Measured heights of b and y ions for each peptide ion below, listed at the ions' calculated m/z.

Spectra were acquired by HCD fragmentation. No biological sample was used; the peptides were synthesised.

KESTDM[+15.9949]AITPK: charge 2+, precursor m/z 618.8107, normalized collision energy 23
mz:244.166 int:100 [y(2)];
mz:993.456 int:53 [b(9)];
mz:1108.519 int:52 [y(10)];
mz:345.213 int:43 [y(3)];
mz:979.477 int:41 [y(9)];
mz:892.408 int:31 [b(8)];
mz:676.370 int:22 [y(6)];
mz:561.251 int:20 [b(5)];
mz:258.145 int:9 [b(2)];
mz:554.763 int:7 [y(10)++];
mz:791.397 int:5 [y(7)];
mz:497.232 int:5 [b(9)++];
mz:779.324 int:4 [b(7)];
mz:147.113 int:4 [y(1)];
mz:1090.509 int:4 [b(10)];
mz:545.758 int:3 [b(10)++];
mz:529.334 int:2 [y(5)];
mz:446.225 int:2 [b(4)]

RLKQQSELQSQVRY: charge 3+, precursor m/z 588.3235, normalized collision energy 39
mz:652.341 int:100 [y(5)];
mz:780.400 int:75 [y(6)];
mz:893.484 int:40 [y(7)];
mz:270.192 int:36 [b(2)];
mz:398.287 int:33 [b(3)];
mz:526.346 int:24 [b(4)];
mz:870.479 int:23 [b(7)];
mz:338.182 int:22 [y(2)];
mz:565.309 int:20 [y(4)];
mz:437.251 int:18 [y(3)];
mz:654.405 int:14 [b(5)];
mz:1109.559 int:13 [y(9)];
mz:1022.527 int:12 [y(8)];
mz:263.677 int:11 [b(4)++];
mz:435.743 int:7 [b(7)++];
mz:741.437 int:6 [b(6)];
mz:983.563 int:5 [b(8)];
mz:492.285 int:5 [b(8)++];
mz:371.222 int:4 [b(6)++];
mz:182.081 int:4 [y(1)];
mz:556.315 int:3 [b(9)++];
mz:327.706 int:3 [b(5)++];
mz:1237.617 int:2 [y(10)];
mz:1111.622 int:1 [b(9)]

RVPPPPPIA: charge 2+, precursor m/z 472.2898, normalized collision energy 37
mz:225.645 int:100 [b(4)++];
mz:274.171 int:80 [b(5)++];
mz:353.230 int:36 [b(3)];
mz:256.177 int:35 [b(2)];
mz:397.245 int:13 [y(4)];
mz:450.282 int:11 [b(4)];
mz:322.698 int:11 [b(6)++];
mz:547.335 int:6 [b(5)];
mz:300.192 int:5 [y(3)];
mz:494.297 int:3 [y(5)];
mz:644.388 int:2 [b(6)];
mz:371.224 int:1 [b(7)++];
mz:591.350 int:1 [y(6)];
mz:203.139 int:1 [y(2)];
mz:854.525 int:1 [b(8)]